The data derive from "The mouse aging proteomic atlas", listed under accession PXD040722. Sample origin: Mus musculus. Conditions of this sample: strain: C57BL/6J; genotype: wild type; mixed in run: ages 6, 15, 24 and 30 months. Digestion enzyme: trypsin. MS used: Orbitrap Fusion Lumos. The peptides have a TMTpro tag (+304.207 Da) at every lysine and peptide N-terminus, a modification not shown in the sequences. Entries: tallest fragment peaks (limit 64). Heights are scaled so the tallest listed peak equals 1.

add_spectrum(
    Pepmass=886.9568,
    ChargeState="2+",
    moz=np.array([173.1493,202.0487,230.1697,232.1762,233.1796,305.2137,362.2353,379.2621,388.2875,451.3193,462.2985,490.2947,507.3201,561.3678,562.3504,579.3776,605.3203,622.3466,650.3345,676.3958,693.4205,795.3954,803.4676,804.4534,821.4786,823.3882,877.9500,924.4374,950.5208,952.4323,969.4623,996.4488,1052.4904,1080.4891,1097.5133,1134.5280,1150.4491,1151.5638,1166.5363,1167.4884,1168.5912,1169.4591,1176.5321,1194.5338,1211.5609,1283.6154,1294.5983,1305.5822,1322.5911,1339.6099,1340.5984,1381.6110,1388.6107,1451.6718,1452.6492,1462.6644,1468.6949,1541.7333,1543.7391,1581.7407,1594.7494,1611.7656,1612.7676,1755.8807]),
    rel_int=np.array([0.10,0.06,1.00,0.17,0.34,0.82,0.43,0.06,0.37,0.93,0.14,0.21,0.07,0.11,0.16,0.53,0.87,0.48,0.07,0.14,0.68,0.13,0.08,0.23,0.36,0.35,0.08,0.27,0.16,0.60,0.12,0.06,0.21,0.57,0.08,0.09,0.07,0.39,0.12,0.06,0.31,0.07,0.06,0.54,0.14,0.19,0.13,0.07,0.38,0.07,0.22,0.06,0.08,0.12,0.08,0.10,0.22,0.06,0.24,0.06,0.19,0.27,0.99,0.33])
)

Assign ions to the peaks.
451.32 -> y1, 605.32 -> b3, 305.21 -> intact tag, 693.42 -> y3, 952.43 -> b5, 1080.49 -> b6, 1194.53 -> b7, 579.38 -> y2, 362.24 -> b1, 1151.56 -> y6-NH3, 1322.59 -> b8, 821.48 -> y4, 823.39 -> b4, 1168.59 -> y6, 924.44 -> a5, 804.45 -> y4-NH3, 490.29 -> b2, 1052.49 -> a6, 1283.62 -> y7, 950.52 -> y5, 562.35 -> y2-NH3, 676.40 -> y3-NH3, 462.30 -> a2, 795.40 -> a4, 1294.60 -> a8, 1166.54 -> a7, 561.37 -> y2-H2O, 877.95 -> precursor-H2O^2, 803.47 -> y4-H2O, 1176.53 -> b7-H2O

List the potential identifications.
GQDW(diox)EQNQK, probability 90%

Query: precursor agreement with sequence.
The error is +0.2 ppm, given a calculated m/z of 886.9566.

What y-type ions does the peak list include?
y1, y2, y3, y4, y5, y6 and y7.

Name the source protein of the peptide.
Deaminated glutathione amidase (Nit1, Q8VDK1), residues 129 to 137.